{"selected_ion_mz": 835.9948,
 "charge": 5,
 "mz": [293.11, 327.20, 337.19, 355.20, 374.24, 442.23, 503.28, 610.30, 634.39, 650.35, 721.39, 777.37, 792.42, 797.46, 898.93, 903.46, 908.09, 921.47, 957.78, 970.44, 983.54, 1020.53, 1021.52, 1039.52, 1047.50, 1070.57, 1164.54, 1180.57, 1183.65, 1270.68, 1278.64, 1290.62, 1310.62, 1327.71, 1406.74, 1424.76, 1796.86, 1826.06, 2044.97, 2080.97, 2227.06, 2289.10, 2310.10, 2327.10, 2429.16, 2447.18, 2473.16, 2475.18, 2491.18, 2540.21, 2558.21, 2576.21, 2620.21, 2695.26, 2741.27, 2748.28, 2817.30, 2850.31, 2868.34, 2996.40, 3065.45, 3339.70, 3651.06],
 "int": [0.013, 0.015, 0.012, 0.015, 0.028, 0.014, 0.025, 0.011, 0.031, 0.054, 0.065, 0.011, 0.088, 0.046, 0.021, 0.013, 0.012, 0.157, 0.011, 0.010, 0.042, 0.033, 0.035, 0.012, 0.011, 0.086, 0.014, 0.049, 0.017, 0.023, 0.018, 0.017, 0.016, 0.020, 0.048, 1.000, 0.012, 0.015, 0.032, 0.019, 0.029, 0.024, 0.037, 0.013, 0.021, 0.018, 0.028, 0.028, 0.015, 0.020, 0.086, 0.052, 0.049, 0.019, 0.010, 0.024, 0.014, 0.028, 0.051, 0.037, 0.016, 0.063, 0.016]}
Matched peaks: y4 374.24, y5 503.28, y6 650.35, y7 721.39, y8 792.42, y9 921.47, y10 1020.53, y11 1180.57, b17 2044.97, b19 2289.10, b20 2475.18, b21 2576.21, b23 2868.34, b24 2996.40, y9-H2O 903.46, y12-H2O 1290.62, b21-H2O 2558.21, b23-H2O 2850.31, a20 2447.18
Possible peptides:
1. FTPPKQEFFLKDDAQHDPFWTYEQC(cam)VEAAFEIGGK 0.90
Modifications: carbamidomethylation on C25
Mass error: -0.8 ppm
Explained intensity: 31%
Bond coverage: 13 of 34
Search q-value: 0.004
Protein match: PurE domain-containing protein (NEMVEDRAFT_v1g142804, A7T273)
Residues: 119-153
Species: Nematostella vectensis

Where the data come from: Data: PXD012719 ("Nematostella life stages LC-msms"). The analysed material came from Nematostella vectensis. Protein cleavage by trypsin. Measured on Q Exactive. Charge deconvolution was applied to those fragments whose charge was readable.